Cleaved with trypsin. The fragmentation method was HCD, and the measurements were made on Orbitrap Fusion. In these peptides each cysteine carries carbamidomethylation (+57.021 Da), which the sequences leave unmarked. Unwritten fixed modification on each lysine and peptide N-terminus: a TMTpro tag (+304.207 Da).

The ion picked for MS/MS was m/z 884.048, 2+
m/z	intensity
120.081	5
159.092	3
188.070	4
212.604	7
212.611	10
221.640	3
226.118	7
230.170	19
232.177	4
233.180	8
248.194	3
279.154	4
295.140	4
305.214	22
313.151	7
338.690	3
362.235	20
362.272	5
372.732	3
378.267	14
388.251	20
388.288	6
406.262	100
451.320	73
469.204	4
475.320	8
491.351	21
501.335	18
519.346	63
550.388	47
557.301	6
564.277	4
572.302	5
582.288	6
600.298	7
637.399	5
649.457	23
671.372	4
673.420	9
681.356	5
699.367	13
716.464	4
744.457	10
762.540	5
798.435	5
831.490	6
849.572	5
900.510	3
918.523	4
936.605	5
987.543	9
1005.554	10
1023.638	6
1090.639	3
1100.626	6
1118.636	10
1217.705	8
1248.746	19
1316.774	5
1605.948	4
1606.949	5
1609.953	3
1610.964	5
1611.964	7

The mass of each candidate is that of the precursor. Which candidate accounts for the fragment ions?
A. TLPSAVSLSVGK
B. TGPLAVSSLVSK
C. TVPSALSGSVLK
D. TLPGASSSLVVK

D
Matched b and y ions stand at 5 for A, 6 for B, 3 for C and 18 for D.

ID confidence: confident, 99%
Fragment assignments:
451.320 y_1
550.388 y_2
649.457 y_3
762.540 y_4
849.572 y_5
936.605 y_6
1023.638 y_7
1248.746 y_10
406.262 b_1
519.346 b_2
673.420 b_4
744.457 b_5
831.490 b_6
918.523 b_7
1005.554 b_8
1118.636 b_9
1217.705 b_10
1316.774 b_11
501.335 b_2-H2O
900.510 b_7-H2O
987.543 b_8-H2O
1100.626 b_9-H2O
378.267 a_1
491.351 a_2
716.464 a_5
1090.639 a_9
226.118 int(PGA)
313.151 int(PGAS)
305.214 whole tag